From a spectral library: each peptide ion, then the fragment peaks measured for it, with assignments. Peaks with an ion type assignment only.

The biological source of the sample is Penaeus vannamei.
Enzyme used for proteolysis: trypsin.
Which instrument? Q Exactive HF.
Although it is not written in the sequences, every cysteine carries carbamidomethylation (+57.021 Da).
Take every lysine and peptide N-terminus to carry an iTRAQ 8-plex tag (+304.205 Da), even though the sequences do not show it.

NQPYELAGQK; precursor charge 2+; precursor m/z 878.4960
390.164 [90] = int. PYE
419.253 [766] = b1
451.315 [549] = y1
519.316 [277] = a2
547.312 [999] = b2
636.397 [330] = y3
707.434 [211] = y4
807.431 [144] = b4
820.522 [172] = y5
869.500 [74] = parent-H2O 2+
869.984 [201] = parent-NH3 2+
936.470 [278] = b5
949.568 [77] = y6
1049.552 [151] = b6
1120.589 [167] = b7
1177.618 [68] = b8
1209.677 [426] = y8
1305.680 [110] = b9
1320.718 [86] = y9-NH3
Confidence in the match: high